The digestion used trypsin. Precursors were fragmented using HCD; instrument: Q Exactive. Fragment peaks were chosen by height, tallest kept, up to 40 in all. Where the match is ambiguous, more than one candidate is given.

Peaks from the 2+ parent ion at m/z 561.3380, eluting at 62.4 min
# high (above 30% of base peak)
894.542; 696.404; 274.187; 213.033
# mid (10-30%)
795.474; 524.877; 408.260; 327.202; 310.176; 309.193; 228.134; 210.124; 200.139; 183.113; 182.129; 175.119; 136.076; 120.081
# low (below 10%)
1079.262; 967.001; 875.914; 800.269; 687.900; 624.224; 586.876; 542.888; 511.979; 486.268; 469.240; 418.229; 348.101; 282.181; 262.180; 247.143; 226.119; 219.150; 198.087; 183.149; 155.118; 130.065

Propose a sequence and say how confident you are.
1. QVVVPLPDVR (0.99)

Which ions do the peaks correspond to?
y1 = 175.119, y2 = 274.187, y4 = 486.268, y6 = 696.404, y7 = 795.474, y8 = 894.542, b2 = 228.134, b3 = 327.202, y4-NH3 = 469.240, b2-H2O = 210.124, b3-H2O = 309.193, b3-NH3 = 310.176, b4-H2O = 408.260, a2 = 200.139

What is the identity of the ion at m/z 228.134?
Peak at m/z 228.134, assigned b2: the first 2 residues (QV), charge 1+.

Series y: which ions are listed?
y1, y2, y4, y6, y7 and y8.

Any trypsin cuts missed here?
None.

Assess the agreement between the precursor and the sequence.
Calc. m/z 561.3375, error +0.9 ppm.